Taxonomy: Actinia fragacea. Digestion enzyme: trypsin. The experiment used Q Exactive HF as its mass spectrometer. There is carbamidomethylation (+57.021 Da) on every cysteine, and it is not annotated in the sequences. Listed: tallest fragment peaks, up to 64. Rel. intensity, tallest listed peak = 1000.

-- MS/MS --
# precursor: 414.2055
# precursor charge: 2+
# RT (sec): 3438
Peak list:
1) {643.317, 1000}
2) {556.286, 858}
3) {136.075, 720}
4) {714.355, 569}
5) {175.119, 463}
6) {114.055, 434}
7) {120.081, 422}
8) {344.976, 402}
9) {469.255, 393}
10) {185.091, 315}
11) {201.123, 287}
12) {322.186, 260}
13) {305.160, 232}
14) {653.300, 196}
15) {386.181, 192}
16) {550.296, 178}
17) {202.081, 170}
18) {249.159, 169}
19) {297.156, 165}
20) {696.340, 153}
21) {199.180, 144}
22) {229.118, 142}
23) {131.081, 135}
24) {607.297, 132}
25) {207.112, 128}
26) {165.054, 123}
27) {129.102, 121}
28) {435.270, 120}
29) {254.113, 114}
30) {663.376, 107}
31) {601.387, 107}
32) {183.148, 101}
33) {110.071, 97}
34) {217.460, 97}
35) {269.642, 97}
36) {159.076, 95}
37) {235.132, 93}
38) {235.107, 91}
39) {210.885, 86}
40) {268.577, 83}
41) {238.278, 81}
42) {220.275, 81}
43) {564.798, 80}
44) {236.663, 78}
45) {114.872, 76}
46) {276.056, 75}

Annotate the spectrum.
175.119 [y1]; 322.186 [y2]; 469.255 [y3]; 556.286 [y4]; 643.317 [y5]; 714.355 [y6]; 114.055 [b1]; 185.091 [b2]; 305.160 [y2-NH3]; 269.642 [y4-H2O²⁺]; 696.340 [y6-H2O]; 254.113 [b3-H2O]; 131.081 [int AS-CO]; 159.076 [int AS]; 207.112 [int SF-CO]; 235.107 [int SF]; 120.081 [imm F]

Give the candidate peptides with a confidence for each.
(+42.01)-AASSFFR (confidence 0.99)